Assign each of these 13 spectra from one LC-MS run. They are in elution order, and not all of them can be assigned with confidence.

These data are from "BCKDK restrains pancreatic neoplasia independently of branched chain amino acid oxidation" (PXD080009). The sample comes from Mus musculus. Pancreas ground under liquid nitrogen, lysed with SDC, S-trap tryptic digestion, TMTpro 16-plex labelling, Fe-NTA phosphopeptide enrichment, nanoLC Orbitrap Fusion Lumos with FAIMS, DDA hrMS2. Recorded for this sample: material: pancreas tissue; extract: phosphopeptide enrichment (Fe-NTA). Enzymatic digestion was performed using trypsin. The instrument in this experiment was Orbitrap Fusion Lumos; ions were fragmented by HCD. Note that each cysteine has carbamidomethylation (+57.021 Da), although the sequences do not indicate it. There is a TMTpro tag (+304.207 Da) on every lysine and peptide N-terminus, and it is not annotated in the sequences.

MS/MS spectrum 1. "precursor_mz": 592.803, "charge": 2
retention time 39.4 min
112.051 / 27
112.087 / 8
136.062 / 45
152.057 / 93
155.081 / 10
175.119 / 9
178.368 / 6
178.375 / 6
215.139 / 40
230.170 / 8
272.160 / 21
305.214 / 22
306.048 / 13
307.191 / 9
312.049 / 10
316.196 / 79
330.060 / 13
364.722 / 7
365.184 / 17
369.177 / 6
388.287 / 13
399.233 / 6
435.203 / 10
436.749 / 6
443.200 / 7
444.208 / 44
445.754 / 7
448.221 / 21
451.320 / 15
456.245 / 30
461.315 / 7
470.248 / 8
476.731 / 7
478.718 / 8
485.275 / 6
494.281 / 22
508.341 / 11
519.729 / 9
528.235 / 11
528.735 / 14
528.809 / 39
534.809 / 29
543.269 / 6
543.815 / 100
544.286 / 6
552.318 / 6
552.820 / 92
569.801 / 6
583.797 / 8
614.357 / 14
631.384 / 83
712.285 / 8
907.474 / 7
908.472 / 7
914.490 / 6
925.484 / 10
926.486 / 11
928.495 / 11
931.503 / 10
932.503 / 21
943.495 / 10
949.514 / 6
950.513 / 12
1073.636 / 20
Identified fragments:
  112.087 imm R-NH3
  215.139 y2+
  272.160 y3+
  305.214 whole tag
  364.722 b4-H3PO4++
  436.749 b6-H3PO4++
  448.221 b5-H2O++
  456.245 y5+
  461.315 b1+
  476.731 b6-H2O++
  485.275 b7-H3PO4++
  543.815 p-H3PO4++
  583.797 p-H2O++
  631.384 b3-H3PO4+
Sequence: RST[Phospho]PSGPV
Match confidence: 85%
Other candidates: RS[Phospho]TPSGPV (15%)
The site of the modification is ambiguous.
Share of listed intensity explained: 29%

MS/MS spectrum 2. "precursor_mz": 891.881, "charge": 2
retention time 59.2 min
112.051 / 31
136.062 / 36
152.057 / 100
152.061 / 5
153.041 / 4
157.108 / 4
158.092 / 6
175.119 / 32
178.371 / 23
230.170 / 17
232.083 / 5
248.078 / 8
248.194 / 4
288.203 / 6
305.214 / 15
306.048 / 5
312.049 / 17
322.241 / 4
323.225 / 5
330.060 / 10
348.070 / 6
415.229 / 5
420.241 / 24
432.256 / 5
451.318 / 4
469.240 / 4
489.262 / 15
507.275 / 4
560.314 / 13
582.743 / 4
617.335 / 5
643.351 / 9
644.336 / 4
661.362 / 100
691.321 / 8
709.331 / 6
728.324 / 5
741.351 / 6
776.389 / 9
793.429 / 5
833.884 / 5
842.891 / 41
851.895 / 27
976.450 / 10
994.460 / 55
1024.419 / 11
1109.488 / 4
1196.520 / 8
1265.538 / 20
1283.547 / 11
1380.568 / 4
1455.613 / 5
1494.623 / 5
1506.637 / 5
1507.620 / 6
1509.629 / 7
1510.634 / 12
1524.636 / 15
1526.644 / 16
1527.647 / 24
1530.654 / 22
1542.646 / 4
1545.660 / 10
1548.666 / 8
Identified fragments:
  157.108 y1-H2O+
  158.092 y1-NH3+
  175.119 y1+
  288.203 y2+
  305.214 whole tag
  415.229 y4-NH3+
  420.241 b1+
  432.256 y4+
  489.262 b2-H3PO4+
  560.314 y6+
  643.351 y7-H2O+
  644.336 y7-NH3+
  661.362 y7+
  691.321 b4-H3PO4+
  776.389 y8+
  842.891 p-H3PO4++
  976.450 y10-H2O+
  994.460 y10+
  1024.419 b7-H3PO4+
  1109.488 y11+
  1196.520 y12+
  1265.538 y13-H3PO4+
Sequence: DS[Phospho]SDSMDTGAGSIR
Match confidence: 85%
Other candidates: DSS[Phospho]DSMDTGAGSIR (15%)
The site of the modification is ambiguous.
Share of listed intensity explained: 44%
From protein: ATPase inhibitor, mitochondrial (Atp5if1, O35143)

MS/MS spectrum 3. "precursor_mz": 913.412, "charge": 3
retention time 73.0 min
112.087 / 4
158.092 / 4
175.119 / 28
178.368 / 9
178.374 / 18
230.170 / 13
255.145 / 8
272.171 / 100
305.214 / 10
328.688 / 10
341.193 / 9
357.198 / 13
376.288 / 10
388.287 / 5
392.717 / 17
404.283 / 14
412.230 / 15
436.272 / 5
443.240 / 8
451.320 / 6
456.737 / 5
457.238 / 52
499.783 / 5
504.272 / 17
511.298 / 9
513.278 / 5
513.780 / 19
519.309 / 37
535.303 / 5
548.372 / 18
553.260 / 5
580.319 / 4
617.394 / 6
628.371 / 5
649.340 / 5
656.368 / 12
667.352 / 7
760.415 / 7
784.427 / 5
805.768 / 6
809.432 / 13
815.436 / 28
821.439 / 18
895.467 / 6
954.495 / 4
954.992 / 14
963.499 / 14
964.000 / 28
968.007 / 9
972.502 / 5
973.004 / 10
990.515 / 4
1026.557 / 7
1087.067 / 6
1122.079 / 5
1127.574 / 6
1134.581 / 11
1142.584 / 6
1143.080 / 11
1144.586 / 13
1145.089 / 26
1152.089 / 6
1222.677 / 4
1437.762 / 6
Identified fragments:
  112.087 imm R-NH3
  158.092 y1-NH3+
  175.119 y1+
  255.145 y2-NH3+
  272.171 y2+
  305.214 whole tag
  328.688 b3++
  341.193 y3-H3PO4+
  357.198 b4++
  376.288 a1+
  392.717 b5++
  404.283 b1+
  412.230 y4-H3PO4+
  457.238 b6++
  511.298 y5-H3PO4+
  513.780 b7++
  519.309 b2+
  553.260 y10-H3PO4++
  628.371 a3+
  656.368 b3+
  784.427 b5+
  1026.557 b7+
  1222.677 b9-H2O+
  1437.762 b11-H3PO4+
Sequence: VDHGAEIITQS[Phospho]PS[Phospho]RSSVAS[Phospho]PR
Match confidence: 35%
Other candidates: VDHGAEIITQS[Phospho]PSRS[Phospho]SVAS[Phospho]PR (25%); VDHGAEIITQS[Phospho]PSRSS[Phospho]VAS[Phospho]PR (25%)
The site of the modification is ambiguous.
From protein: Microtubule-associated protein 2 (Map2, P20357)

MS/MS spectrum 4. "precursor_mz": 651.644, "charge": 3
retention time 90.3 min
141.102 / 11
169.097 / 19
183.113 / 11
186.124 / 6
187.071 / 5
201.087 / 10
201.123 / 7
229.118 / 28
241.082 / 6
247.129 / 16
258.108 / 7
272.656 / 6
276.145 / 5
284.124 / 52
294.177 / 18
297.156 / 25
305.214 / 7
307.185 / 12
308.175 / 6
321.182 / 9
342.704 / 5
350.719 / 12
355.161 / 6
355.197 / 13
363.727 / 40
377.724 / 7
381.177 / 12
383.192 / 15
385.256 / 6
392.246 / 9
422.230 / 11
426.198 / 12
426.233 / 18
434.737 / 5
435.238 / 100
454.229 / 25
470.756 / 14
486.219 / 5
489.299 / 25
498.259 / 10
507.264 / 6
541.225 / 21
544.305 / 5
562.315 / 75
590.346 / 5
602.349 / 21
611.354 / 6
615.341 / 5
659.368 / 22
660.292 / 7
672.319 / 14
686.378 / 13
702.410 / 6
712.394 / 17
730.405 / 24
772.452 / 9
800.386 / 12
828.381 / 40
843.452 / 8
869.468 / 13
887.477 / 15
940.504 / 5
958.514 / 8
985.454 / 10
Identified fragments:
  229.118 y2-H2O+
  247.129 y2+
  284.124 int(PAD)
  297.156 int(PAQ)
  305.214 whole tag
  355.161 int(APAD)
  383.192 int(PADV)
  392.246 b1+
  426.198 int(PAQE)
  454.229 int(PADVA)
  486.219 y4-H2O+
  541.225 int(PAQED)
  562.315 b3-H3PO4+
  659.368 b4-H3PO4+
  660.292 b3+
  672.319 y6+
  730.405 b5-H3PO4+
  800.386 a5+
  828.381 b5+
Sequence: STS[Phospho]PAPADVAPAQEDL
Match confidence: 75%
Other candidates: ST[Phospho]SPAPADVAPAQEDL (15%)
The site of the modification is ambiguous.
From protein: Ras GTPase-activating protein-binding protein 1 (G3bp1, P97855)

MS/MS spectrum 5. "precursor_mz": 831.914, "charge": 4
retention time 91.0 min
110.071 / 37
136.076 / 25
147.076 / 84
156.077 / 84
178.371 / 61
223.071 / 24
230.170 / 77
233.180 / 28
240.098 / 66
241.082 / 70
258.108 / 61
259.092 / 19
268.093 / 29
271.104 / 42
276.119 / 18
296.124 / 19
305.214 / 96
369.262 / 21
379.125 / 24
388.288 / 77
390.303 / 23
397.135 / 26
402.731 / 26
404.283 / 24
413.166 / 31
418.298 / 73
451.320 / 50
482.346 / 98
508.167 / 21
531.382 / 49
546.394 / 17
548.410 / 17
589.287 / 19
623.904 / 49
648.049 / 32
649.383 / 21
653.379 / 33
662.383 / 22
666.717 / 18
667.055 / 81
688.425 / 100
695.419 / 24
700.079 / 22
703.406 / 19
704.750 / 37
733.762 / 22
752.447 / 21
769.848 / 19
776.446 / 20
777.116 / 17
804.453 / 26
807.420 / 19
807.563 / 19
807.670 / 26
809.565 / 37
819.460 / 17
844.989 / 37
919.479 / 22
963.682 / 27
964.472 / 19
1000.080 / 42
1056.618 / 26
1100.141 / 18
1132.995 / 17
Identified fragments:
  110.071 imm H
  136.076 imm Y
  156.077 y1+
  271.104 y2+
  305.214 whole tag
  390.303 a1+
  402.731 y4++
  413.166 int(PGEE)
  418.298 b1+
  482.346 b3++
  531.382 b2+
  589.287 y7++
  623.904 b6++
  649.383 int(DTK)
  688.425 b7++
  703.406 y3+
  769.848 y10-H3PO4++
  804.453 y4+
  807.420 p-H3PO4++++
  807.670 p-H3PO4++++ isotope
  844.989 b10++
  919.479 y5+
  963.682 b3+
Sequence: LLKPGEEPSEYT[Phospho]DEEDTKDH
Match confidence: 70%
Other candidates: LLKPGEEPSEY[Phospho]TDEEDTKDH (25%)
The site of the modification is ambiguous.
From protein: Membrane-associated progesterone receptor component 2 (Pgrmc2, Q80UU9)

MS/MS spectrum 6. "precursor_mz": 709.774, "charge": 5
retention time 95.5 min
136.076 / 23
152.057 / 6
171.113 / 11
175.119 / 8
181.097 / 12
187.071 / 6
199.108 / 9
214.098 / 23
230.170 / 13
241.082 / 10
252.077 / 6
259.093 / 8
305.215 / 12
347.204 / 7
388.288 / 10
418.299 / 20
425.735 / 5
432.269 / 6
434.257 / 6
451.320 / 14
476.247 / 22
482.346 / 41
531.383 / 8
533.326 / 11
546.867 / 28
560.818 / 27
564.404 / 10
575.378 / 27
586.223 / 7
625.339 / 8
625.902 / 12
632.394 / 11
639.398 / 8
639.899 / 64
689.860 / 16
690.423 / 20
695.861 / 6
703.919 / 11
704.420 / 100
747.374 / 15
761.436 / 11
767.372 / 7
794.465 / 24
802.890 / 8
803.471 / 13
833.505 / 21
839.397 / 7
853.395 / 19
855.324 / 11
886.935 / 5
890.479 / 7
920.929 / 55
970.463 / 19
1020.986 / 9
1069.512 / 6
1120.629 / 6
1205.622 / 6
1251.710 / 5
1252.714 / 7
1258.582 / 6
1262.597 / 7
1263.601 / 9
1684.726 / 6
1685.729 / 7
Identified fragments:
  136.076 imm Y
  171.113 int(PT-CO)
  175.119 y1+
  181.097 int(PT-H2O)
  187.071 int(EG)
  199.108 int(PT)
  241.082 int(EE-H2O)
  259.093 int(EE)
  305.215 whole tag
  347.204 y3+
  418.299 b1+
  476.247 y4+
  482.346 b3++
  531.383 b2+
  546.867 b4++
  560.818 y7++
  575.378 b5++
  625.339 y8++
  639.899 b6++
  689.860 y9++
  704.420 b7++
  747.374 y10++
  794.465 b9-H2O++
  803.471 b9++
  839.397 y12++
  920.929 y13++
  970.463 y14++
  1020.986 y15++
  1069.512 y16++
  1120.629 y7+
Sequence: LLKEGEEPTVYS[Dehydrated]DDEEPKDETAR
Match confidence: 80%
Other candidates: LLKEGEEPTVYSD[Dehydrated]DEEPKDETAR (5%)
The site of the modification is ambiguous.
From protein: Membrane-associated progesterone receptor component 1 (Pgrmc1, O55022)

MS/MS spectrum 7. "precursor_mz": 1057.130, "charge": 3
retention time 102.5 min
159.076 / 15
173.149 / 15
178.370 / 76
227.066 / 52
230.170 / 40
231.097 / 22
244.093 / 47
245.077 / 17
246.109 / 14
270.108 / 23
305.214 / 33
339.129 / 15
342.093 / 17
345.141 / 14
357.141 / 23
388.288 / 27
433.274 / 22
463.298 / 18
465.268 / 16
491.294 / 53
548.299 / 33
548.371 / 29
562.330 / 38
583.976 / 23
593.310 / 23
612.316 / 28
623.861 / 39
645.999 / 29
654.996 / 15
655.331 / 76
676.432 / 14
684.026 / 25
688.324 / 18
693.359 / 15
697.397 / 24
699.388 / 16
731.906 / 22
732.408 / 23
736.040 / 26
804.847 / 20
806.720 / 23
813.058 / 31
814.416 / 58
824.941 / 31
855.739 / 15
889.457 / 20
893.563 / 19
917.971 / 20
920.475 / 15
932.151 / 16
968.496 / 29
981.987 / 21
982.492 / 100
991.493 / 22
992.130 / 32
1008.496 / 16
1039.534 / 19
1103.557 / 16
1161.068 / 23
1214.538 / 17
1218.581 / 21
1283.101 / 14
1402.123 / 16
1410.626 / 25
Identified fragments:
  244.093 y2-H2O+
  245.077 y2-NH3+
  246.109 int(SGT)
  305.214 whole tag
  345.141 y3-H2O+
  463.298 a1+
  491.294 b1+
  562.330 b2+
  623.861 b5++
  697.397 b6++
  699.388 b3+
  731.906 b7-H3PO4++
  732.408 b7-H3PO4++ isotope
  814.416 b4+
  824.941 b9-H3PO4++
  889.457 b10-H3PO4++
  917.971 b11-H3PO4++
  982.492 b12-H3PO4++
  1103.557 b14-H3PO4++
  1161.068 b15-H3PO4++
  1218.581 b16-H3PO4++
  1283.101 b17-H3PO4++
Sequence: WAHDKFS[Phospho]GEEGEIEDDESGTEN
Match confidence: 90%
Other candidates: none close
Share of listed intensity explained: 38%
From protein: Thyroid hormone receptor-associated protein 3 (Thrap3, Q569Z6)

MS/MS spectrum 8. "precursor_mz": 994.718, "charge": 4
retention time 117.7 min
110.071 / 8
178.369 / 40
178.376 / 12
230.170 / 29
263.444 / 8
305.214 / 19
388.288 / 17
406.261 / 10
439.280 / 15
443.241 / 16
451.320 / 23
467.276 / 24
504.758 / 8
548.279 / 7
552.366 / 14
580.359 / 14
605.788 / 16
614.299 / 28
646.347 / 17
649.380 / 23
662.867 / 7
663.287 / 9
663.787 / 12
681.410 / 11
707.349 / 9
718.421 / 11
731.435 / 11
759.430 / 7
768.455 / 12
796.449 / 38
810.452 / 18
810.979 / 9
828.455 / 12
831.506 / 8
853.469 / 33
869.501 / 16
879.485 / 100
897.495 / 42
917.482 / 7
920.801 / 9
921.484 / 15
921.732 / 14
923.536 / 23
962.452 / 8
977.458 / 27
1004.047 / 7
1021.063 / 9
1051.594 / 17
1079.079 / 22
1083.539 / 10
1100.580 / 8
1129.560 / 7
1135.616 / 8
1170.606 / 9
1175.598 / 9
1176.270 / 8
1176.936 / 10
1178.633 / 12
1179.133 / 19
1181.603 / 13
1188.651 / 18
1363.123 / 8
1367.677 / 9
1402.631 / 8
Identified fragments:
  110.071 imm H
  305.214 whole tag
  406.261 b1+
  451.320 y1+
  552.366 y2+
  646.347 b4-H3PO4+
  681.410 y3+
  759.430 b5-H3PO4+
  810.452 y4+
  810.979 y8++
  923.536 y5+
  1021.063 y11++
  1051.594 y6+
  1178.633 y14++
  1179.133 y14++ isotope
  1188.651 y7+
Sequence: TGS[Phospho]NIS[Phospho]GAS[Phospho]SDVSLDEQYKHQLEETK
Match confidence: 35%
Other candidates: TGS[Phospho]NIS[Phospho]GASS[Phospho]DVSLDEQYKHQLEETK (30%); TGS[Phospho]NISGAS[Phospho]S[Phospho]DVSLDEQYKHQLEETK (15%)
The site of the modification is ambiguous.
From protein: Oxysterol-binding protein 1 (Osbp, Q3B7Z2)

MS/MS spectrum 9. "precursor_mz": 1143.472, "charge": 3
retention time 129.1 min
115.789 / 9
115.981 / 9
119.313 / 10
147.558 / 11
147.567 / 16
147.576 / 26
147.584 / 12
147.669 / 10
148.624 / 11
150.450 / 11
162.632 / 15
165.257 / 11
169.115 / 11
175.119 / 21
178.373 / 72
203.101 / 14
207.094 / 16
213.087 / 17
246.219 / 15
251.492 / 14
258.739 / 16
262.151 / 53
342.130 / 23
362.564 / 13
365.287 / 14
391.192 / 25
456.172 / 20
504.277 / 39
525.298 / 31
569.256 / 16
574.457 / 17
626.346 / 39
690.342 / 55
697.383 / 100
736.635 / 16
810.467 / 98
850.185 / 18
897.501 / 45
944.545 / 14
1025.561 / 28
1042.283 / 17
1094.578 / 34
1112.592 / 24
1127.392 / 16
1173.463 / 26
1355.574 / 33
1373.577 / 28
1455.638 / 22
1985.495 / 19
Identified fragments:
  175.119 y1+
  213.087 int(PD)
  262.151 y2+
  342.130 int(PDE)
  391.192 y3+
  456.172 int(PDEN)
  504.277 y4+
  525.298 b2+
  569.256 int(PDENL)
  626.346 b3+
  690.342 y6+
  697.383 b4+
  810.467 b5+
  897.501 b6+
  1025.561 b7+
  1094.578 b8-H2O+
  1112.592 b8+
Sequence: GYTALSQSPDENLVS[Phospho]LDS[Phospho]DS[Phospho]DGELESR
Match confidence: 40%
Other candidates: GYTALSQS[Phospho]PDENLVSLDS[Phospho]DS[Phospho]DGELESR (15%); GYTALSQS[Phospho]PDENLVS[Phospho]LDS[Phospho]DSDGELESR (15%); GYTALSQS[Phospho]PDENLVS[Phospho]LDSDS[Phospho]DGELESR (10%)
The site of the modification is ambiguous.

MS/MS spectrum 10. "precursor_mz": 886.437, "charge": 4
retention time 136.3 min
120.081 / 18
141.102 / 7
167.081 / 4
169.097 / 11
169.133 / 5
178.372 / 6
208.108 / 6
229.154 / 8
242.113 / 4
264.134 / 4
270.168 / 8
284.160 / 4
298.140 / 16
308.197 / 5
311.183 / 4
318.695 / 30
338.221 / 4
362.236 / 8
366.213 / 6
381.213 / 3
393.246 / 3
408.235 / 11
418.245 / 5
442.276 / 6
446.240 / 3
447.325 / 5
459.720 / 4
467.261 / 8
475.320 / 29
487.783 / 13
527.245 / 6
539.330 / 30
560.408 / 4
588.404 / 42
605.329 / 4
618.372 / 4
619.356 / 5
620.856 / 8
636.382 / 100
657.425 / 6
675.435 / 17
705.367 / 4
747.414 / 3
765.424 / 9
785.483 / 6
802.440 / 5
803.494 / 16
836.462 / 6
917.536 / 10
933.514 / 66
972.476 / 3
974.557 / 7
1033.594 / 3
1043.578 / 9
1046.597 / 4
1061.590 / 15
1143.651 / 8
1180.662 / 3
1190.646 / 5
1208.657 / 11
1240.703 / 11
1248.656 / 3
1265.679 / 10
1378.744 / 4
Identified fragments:
  120.081 imm F
  141.102 int(PA-CO)
  169.097 int(PA)
  229.154 y2+
  270.168 y5++
  284.160 int(PVS)
  298.140 int(PAE)
  308.197 int(PPL)
  311.183 int(PGR)
  318.695 y6++
  362.236 b1+
  408.235 int(PPGR)
  442.276 y4+
  447.325 a2+
  467.261 y9++
  475.320 b2+
  527.245 int(PVSGGE)
  539.330 y5+
  560.408 a3+
  588.404 b3+
  605.329 int(PPLPAE)
  619.356 y6-NH3+
  620.856 y12++
  636.382 y6+
  657.425 b4-H2O+
  675.435 b4+
  747.414 y7-H2O+
  765.424 y7+
  785.483 b5-H2O+
  803.494 b5+
  836.462 y8+
  917.536 b6+
  933.514 y9+
  974.557 b7+
  1033.594 a8+
  1043.578 b8-H2O+
  1046.597 y10+
  1061.590 b8+
  1143.651 y11+
  1180.662 a9+
  1190.646 b9-H2O+
  1208.657 b9+
  1240.703 y12+
  1248.656 b10-NH3+
  1265.679 b10+
Sequence: GLLSQNGSFGPS[Phospho]PVSGGECSPPLPAEPPGRPL
Match confidence: 45%
Other candidates: GLLSQNGSFGPSPVSGGECS[Phospho]PPLPAEPPGRPL (45%); GLLSQNGSFGPSPVS[Phospho]GGECSPPLPAEPPGRPL (10%)
The site of the modification is ambiguous.
From protein: Transport and Golgi organization protein 1 homolog (Mia3, Q8BI84)

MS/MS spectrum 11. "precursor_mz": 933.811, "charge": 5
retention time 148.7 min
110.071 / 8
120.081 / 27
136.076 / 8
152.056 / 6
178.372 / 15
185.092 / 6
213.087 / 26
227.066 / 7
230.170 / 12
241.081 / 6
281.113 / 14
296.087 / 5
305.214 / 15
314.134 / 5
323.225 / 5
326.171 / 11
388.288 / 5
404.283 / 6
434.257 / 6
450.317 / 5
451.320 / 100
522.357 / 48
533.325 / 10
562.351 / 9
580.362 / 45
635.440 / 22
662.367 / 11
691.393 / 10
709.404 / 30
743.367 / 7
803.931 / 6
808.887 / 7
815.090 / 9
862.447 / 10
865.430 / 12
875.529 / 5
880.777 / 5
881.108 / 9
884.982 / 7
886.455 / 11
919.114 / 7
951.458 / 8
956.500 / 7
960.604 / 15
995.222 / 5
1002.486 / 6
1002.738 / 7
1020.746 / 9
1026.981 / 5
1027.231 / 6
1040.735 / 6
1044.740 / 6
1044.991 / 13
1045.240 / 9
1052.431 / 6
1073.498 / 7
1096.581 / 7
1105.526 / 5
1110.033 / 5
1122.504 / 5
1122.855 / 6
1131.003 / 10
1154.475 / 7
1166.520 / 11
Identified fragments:
  110.071 imm H
  136.076 imm Y
  305.214 whole tag
  326.171 int(PDI)
  451.320 y1+
  522.357 y2+
  533.325 b2+
  635.440 y3+
  662.367 b3+
  743.367 b10++
  808.887 b11++
  865.430 b12++
  951.458 b14++
  956.500 b6-H2O+
  960.604 y6+
  1073.498 b16++
  1131.003 b17++
  1166.520 b18++
Sequence: IDEPNTPYHNMIGDDEDAYSDS[Phospho]EGNEVMT[Phospho]PDILAK via the M+1 peak
Match confidence: 40%
Other candidates: IDEPNTPYHNMIGDDEDAYS[Phospho]DSEGNEVMT[Phospho]PDILAK via the M+1 peak (30%); IDEPNTPYHNMIGDDEDAY[Phospho]SDSEGNEVMT[Phospho]PDILAK via the M+1 peak (10%); IDEPNTPYHNMIGDDEDAYS[Phospho]DS[Phospho]EGNEVMTPDILAK via the M+1 peak (5%)
The site of the modification is ambiguous.

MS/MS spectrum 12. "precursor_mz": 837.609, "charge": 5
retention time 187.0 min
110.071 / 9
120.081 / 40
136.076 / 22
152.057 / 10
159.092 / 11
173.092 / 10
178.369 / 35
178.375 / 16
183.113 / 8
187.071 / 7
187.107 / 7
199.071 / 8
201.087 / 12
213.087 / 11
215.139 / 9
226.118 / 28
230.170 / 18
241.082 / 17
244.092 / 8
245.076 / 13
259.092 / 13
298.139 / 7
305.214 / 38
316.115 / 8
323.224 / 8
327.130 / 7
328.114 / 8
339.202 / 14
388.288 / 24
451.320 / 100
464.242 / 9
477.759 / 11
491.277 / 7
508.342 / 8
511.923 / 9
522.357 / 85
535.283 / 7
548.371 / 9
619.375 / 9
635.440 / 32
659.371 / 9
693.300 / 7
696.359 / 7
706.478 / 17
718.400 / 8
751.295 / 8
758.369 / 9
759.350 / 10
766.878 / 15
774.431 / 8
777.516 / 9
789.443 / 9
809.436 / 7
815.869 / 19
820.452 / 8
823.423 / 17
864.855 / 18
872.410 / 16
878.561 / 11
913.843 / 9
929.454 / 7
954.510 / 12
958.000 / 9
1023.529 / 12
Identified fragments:
  305.214 whole tag
  316.115 int(AED)
  339.202 int(PQL)
  451.320 y1+
  477.759 b5++
  522.357 y2+
  635.440 y3+
  706.478 y4+
  751.295 b10-H3PO4++
  777.516 y5+
  864.855 b12-H3PO4++
  878.561 y6+
  913.843 b12++
  954.510 b5+
  1023.529 b6-H3PO4+
Sequence: RLS[Phospho]NVS[Phospho]S[Phospho]S[Phospho]GSINLLESPQLATLAEDVTAALAK
Match confidence: 25%
Other candidates: RLS[Phospho]NVS[Phospho]S[Phospho]SGS[Phospho]INLLESPQLATLAEDVTAALAK (25%); RLS[Phospho]NVS[Phospho]SS[Phospho]GS[Phospho]INLLESPQLATLAEDVTAALAK (25%); RLS[Phospho]NVSS[Phospho]S[Phospho]GS[Phospho]INLLESPQLATLAEDVTAALAK (10%)
The site of the modification is ambiguous.
From protein: Microtubule-associated protein 2 (Map2, P20357)

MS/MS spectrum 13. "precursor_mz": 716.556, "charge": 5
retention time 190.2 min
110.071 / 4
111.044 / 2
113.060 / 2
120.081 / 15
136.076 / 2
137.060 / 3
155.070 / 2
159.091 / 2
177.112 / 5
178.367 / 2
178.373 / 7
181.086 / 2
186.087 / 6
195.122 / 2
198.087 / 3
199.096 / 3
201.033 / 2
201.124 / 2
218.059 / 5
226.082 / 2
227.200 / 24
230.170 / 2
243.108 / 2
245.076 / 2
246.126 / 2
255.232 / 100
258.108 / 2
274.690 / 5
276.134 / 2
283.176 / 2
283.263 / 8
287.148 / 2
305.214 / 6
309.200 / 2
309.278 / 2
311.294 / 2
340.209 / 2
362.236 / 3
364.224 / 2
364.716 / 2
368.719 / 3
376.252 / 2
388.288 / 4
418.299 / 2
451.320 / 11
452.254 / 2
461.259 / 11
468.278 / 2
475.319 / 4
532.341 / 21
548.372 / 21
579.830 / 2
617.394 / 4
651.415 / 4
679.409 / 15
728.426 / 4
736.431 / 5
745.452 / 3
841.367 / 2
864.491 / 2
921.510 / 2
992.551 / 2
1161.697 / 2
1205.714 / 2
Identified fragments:
  110.071 imm H
  120.081 imm F
  186.087 int(GAG)
  243.108 int(GQG)
  274.690 y2++
  305.214 whole tag
  309.200 y3-H3PO4++
  362.236 b1+
  451.320 y1+
  475.319 b2+
  532.341 b3+
  548.372 y2+
  617.394 y3-H3PO4+
  651.415 a4+
  679.409 b4+
  736.431 b5+
  745.452 y4-H3PO4+
  864.491 b6+
  921.510 b7+
  992.551 b8+
Sequence: GIGFGQGAGCLSTDTGEHLGLQFQQS[Phospho]PK
Match confidence: 90%
Other candidates: none close
Share of listed intensity explained: 36%
From protein: Cysteine and glycine-rich protein 3 (Csrp3, P50462)